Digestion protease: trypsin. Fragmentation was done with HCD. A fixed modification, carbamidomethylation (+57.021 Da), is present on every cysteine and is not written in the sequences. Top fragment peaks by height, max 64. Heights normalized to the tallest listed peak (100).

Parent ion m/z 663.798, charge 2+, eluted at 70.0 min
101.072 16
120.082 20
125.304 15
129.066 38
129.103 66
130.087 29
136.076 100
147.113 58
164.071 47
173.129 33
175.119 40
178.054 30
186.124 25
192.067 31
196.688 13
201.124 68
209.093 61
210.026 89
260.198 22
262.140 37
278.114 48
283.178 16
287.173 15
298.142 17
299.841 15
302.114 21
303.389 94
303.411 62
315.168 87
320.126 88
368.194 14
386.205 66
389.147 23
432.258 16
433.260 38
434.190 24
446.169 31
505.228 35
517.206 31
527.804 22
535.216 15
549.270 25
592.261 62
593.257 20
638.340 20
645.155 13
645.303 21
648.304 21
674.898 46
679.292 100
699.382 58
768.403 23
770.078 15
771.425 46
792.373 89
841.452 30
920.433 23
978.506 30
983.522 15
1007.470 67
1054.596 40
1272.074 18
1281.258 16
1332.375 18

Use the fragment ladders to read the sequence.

The neutral mass calculated from the precursor m/z 663.798 and charge 2+ is 1325.581 Da.

Series: y; read from: C-terminus; start: water plus a proton (19.018):
y1 147.113: +128.095 = K
y2 262.140: +115.027 = D
y4 434.190: +172.050 = perhaps D + G (order unknown)
y5 505.228: +71.038 = A
y6 592.261: +87.033 = S
y7 679.292: +87.031 = S
y8 792.373: +113.081 = L/I
y9 920.433: +128.060 = Q
y10 1007.470: +87.037 = S
Delta (MH+ - last y): 319.12 = a gap (residues unknown)

b series | from N-terminus | start H+ (1.007):
b1 192.067: +191.060 = Y with the terminal +27.99
b2 320.126: +128.059 = Q
b4 535.216: +215.090 = perhaps N + T, or Q + S (order unknown)
b5 648.304: +113.088 = L/I

Reading, N- to C-terminus: (fo)-YQSQLSSA<172.050>DK (unresolved stretches are given as masses). L is written for L/I.

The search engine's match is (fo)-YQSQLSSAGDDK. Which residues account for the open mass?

Gap 172.050 -> GD (172.048)
Its calculated mass is 1325.574 Da, and the precursor gives 1325.581.

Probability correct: 0.90
Matched peaks: 147.113 (y(1)), 262.140 (y(2)), 434.190 (y(4)), 505.228 (y(5)), 592.261 (y(6)), 679.292 (y(7)), 792.373 (y(8)), 920.433 (y(9)), 1007.470 (y(10)), 192.067 (b(1)), 320.126 (b(2)), 535.216 (b(4)), 648.304 (b(5)), 129.103 (y(1)-H2O), 130.087 (y(1)-NH3), 302.114 (b(2)-H2O), 389.147 (b(3)-H2O), 517.206 (b(4)-H2O), 164.071 (a(1)), 101.072 (imm. Q), 136.076 (imm. Y)